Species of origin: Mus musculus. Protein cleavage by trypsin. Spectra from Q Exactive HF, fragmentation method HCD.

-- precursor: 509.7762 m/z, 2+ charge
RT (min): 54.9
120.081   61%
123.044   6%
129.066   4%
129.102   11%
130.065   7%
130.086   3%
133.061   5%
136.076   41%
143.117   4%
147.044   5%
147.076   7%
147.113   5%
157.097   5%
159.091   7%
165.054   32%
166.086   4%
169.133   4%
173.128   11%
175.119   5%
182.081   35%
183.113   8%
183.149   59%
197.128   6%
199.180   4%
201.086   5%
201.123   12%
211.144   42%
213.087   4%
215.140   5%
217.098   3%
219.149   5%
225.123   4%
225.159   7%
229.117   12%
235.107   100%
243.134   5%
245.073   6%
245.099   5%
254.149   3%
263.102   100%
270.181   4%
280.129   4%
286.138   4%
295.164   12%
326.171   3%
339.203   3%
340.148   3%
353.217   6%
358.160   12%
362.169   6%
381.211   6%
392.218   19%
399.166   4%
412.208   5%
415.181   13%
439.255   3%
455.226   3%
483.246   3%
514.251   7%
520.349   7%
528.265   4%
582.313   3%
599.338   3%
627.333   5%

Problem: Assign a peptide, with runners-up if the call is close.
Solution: LDELGVPLY
Confidence in the match: near certain

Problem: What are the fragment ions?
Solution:
136.076  imm. Y
182.081  y1
201.123  a2
229.117  b2
295.164  y2
340.148  b3-H2O
358.160  b3
392.218  y3
528.265  b5
599.338  a6
627.333  b6

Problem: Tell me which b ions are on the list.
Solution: b2, b3, b5 and b6.